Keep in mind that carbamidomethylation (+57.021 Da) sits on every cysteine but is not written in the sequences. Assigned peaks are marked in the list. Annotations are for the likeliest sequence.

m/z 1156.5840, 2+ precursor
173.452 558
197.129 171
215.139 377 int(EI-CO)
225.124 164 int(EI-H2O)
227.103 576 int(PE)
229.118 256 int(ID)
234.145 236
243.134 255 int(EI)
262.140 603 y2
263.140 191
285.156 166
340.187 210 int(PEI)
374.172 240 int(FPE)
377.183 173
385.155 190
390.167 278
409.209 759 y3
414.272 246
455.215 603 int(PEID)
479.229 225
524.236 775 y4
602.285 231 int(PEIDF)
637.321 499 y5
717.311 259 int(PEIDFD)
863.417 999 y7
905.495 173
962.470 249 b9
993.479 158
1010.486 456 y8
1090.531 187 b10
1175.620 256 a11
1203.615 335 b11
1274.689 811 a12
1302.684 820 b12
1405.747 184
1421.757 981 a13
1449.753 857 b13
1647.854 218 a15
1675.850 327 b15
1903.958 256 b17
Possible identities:
1. GNYSVGLRDQLVFPEIDFDK [90%]
PTMs: none
Bond coverage: 9 of 19
Protein's organism: Fusobacterium nucleatum
Precursor neutral mass: 2311.153 Da

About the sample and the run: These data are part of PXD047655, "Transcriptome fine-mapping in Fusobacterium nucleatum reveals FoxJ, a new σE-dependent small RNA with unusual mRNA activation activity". The analysed material came from Fusobacterium nucleatum subsp. nucleatum ATCC 23726. Recorded for this sample: strain: ATCC 23726; material: cells; genome: NZ_CP028109.1. Protein digestion was performed with trypsin. For these measurements the instrument was Orbitrap Fusion and fragmentation was done by HCD.